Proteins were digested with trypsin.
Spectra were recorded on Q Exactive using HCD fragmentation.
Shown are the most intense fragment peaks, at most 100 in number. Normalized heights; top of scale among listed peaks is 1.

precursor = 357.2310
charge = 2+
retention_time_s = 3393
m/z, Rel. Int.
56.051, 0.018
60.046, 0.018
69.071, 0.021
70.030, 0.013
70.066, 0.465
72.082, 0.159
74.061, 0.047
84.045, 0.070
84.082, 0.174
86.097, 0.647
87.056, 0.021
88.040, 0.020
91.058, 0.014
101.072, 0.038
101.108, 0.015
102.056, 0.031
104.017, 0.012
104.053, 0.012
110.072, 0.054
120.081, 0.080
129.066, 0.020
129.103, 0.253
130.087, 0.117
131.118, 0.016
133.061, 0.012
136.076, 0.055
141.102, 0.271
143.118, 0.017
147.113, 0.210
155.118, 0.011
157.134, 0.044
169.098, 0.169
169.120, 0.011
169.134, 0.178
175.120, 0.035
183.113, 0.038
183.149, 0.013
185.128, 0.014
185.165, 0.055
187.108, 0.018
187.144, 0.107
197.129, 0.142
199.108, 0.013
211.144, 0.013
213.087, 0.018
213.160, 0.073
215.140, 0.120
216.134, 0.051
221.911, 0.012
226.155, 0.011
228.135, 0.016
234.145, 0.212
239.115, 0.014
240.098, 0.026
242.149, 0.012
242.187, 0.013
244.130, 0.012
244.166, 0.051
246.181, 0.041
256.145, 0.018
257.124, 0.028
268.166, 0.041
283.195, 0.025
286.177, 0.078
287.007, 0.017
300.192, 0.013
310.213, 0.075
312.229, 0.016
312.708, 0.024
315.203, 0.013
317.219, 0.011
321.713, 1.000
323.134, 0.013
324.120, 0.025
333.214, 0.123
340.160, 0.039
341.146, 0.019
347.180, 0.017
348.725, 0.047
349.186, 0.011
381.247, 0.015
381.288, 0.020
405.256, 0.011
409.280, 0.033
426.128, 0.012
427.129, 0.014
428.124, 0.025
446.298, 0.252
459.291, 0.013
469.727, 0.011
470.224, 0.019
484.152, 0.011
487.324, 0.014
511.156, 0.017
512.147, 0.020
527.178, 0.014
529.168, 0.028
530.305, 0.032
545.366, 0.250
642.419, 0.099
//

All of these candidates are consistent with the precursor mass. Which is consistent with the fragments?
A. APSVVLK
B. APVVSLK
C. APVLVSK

C, APVLVSK. Matching the b and y ions to the spectrum gives 5 for A, 7 for B and 10 for C.

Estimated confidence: very high
Fragment annotation:
y6^2	321.713
Imm-L/I	86.097
Imm-P	70.066
a2	141.102
y1-H2O	129.103
y4	446.298
y5	545.366
y2	234.145
y1	147.113
int(PV-CO)	169.134
Imm-K-NH3	84.082
b2	169.098
Imm-V	72.082
int(PV)	197.129
y3	333.214
y4-NH3^2	215.140
y1-NH3	130.087
y6	642.419
int(PVL)	310.213
int(VL)	213.160
int(VL-CO)	185.165
y2-H2O	216.134
b3	268.166
int(PVLV)	409.280
y6-H2O^2	312.708
int(VS)	187.108
Imm-S	60.046
int(VLV)	312.229
b4	381.247
Imm-K	101.108
int(LVS)	300.192
y3-H2O	315.203